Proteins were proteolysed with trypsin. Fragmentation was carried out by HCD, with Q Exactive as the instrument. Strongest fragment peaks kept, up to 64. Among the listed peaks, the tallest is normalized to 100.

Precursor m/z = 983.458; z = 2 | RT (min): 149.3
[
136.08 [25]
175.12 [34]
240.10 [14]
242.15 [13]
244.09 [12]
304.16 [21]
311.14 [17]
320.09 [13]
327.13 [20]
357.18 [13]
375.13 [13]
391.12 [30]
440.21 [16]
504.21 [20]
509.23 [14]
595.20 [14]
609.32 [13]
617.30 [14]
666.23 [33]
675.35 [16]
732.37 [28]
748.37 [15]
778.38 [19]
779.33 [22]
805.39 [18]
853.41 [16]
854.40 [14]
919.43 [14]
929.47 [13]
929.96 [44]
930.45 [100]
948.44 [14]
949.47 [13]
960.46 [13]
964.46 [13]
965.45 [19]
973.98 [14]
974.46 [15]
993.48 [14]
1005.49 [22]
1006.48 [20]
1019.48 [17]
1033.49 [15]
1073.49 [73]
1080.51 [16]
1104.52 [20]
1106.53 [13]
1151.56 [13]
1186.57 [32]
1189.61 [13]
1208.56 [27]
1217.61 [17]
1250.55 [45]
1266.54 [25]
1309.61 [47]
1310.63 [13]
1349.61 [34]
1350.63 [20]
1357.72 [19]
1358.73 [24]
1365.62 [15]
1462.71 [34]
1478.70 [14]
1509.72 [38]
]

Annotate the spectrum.
* 675.35 = y6
* 732.37 = y7 +G
* 948.44 = y9 +TD
* 1019.48 = y10 +A
* 1250.55 = y12 +C[+57.0215]A
* 1349.61 = y13 +V
* 1462.71 = y14 +L
* 320.09 = b3 +M[+15.9949]DG
* 391.12 = b4 +A
* 504.21 = b5 +I
* 617.30 = b6 +L
* 930.45 = y9-H2O
* 1073.49 = y11-NH3
* 327.13 = b4-CH4SO
* 440.21 = b5-CH4SO
* 974.46 = parent-H2O 2+
* 242.15 = int. GAI
* 244.09 = int. DGA
* 357.18 = int. DGAI

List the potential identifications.
M[+15.9949]DGAILVC[+57.0215]AATDGPMAQTK
Certainty: 0.99

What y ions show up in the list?
y6, y7, y9, y10, y12, y13 and y14.